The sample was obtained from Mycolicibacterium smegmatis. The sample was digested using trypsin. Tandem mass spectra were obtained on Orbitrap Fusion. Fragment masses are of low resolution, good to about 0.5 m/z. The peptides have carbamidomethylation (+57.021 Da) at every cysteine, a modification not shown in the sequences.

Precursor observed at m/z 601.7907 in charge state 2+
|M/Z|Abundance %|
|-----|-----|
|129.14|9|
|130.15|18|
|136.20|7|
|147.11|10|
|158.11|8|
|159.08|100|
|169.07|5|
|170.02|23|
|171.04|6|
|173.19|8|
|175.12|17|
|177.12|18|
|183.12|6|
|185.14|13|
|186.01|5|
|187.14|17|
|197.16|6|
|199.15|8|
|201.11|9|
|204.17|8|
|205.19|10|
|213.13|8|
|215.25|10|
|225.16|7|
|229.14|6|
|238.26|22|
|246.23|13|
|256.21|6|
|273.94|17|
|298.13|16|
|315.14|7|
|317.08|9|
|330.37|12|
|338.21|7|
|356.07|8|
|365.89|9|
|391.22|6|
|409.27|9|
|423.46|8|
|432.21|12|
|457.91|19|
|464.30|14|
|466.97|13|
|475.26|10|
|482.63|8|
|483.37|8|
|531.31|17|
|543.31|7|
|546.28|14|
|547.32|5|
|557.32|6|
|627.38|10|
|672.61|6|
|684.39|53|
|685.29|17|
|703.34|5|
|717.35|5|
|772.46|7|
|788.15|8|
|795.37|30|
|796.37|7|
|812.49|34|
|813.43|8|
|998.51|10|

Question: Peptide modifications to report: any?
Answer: No modifications to list.

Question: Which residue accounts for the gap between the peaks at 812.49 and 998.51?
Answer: It works out to 186.02, which fits tryptophan (W) (residue mass 186.08).

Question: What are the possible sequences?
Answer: GFWQGYFAAR, probability 99%

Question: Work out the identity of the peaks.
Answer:
  175.12 y(1)
  246.23 y(2)
  464.30 y(4)
  627.38 y(5)
  684.39 y(6)
  812.49 y(7)
  998.51 y(8)
  205.19 b(2)
  391.22 b(3)
  158.11 y(1)-NH3
  229.14 y(2)-NH3
  795.37 y(7)-NH3
  187.14 b(2)-H2O
  177.12 a(2)
  136.20 imm Y
  159.08 imm W
  685.29 y(6) isotope
  796.37 y(7)-NH3 isotope
  813.43 y(7) isotope

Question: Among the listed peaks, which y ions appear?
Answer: y1, y2, y4, y5, y6, y7 and y8.

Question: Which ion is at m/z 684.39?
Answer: m/z 684.39 is assigned as y(6), that is, the last 6 residues (GYFAAR), charge 1+.

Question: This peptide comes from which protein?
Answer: SalK (MSMEG_3253, A0QXC6), residues 39 to 48.